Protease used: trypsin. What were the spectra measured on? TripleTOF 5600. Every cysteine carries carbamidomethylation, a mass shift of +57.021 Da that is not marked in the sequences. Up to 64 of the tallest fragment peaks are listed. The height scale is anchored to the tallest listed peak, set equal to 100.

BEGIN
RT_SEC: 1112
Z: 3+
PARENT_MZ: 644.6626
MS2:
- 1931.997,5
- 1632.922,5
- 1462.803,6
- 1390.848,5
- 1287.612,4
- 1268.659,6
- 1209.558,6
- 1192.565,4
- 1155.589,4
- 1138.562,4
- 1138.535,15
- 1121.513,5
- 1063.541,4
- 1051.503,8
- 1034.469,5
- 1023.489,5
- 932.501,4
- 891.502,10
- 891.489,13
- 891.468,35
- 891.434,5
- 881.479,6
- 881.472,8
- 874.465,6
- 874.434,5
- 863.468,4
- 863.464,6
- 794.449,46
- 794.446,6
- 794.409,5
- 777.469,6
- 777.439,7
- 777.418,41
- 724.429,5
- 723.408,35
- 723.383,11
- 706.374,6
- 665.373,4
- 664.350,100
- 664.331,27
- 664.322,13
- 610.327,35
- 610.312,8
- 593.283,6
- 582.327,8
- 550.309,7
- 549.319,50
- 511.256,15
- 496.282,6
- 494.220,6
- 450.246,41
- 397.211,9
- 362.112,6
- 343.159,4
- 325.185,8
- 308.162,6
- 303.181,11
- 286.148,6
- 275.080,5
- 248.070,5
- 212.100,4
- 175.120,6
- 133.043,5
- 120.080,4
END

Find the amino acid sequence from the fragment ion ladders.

With m/z 644.6626 and charge 3+, the precursor has a neutral mass of 1930.966 Da.

With water plus a proton (19.018) as the starting point, the y ladder from the C-terminus reads:
y1 175.120: +156.102 = R
y2 303.181: +128.061 = Q
y3 450.246: +147.065 = F
y4 549.319: +99.073 = V
y5 664.350: +115.031 = D
y6 777.418: +113.068 = L/I
y7 891.468: +114.050 = N
y8 1051.503: +160.035 = C(+57.02)
y9 1138.535: +87.032 = S
y10 1209.558: +71.023 = A
Delta mass, final y ion to intact peptide (MH+): 722.42 = a gap that this step does not resolve

With a proton (1.007) as the starting point, the b ladder from the N-terminus reads:
b2 212.100: +211.093 = a gap that fits N + P (order open)
b3 325.185: +113.085 = L/I
b 511.256: +186.071 = a gap that fits W, or A + D, or E + G (order open)
b 610.327: +99.071 = V
b 723.408: +113.081 = L/I
b 794.446: +71.038 = A
b 881.472: +87.026 = S

The steps fix [gap 211.093]L[gap 186.071]VLASCNLDVFQR, where a mass stands for residues that they leave open. Leu and Ile weigh the same, so both are written L.

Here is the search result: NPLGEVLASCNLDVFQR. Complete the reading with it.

- NP: calculated 211.096, observed 211.093
- GE: calculated 186.064, observed 186.071
Total: 1930.957 Da calculated, 1930.966 Da from the precursor.

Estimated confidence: confident, 99%
Explained peaks: y1 175.12, y2 303.18, y3 450.25, y4 549.32, y5 664.35, y6 777.42, y7 891.47, y8 1051.50, y9 1138.54, y10 1209.56, b2 212.10, b3 325.19, b5 511.26, b6 610.33, b7 723.41, b8 794.45, b9 881.47, y2-NH3 286.15, y7-NH3 874.43, y8-NH3 1034.47, y9-NH3 1121.51, y10-NH3 1192.57, b3-NH3 308.16, b5-NH3 494.22, b6-NH3 593.28, b7-NH3 706.37, b9-H2O 863.46, b10-H2O 1023.49, a6 582.33, internal SC 248.07, internal CN 275.08, internal SCN 362.11, internal PLGE 397.21, internal PLGEV 496.28, immonium F 120.08, immonium C(cam) 133.04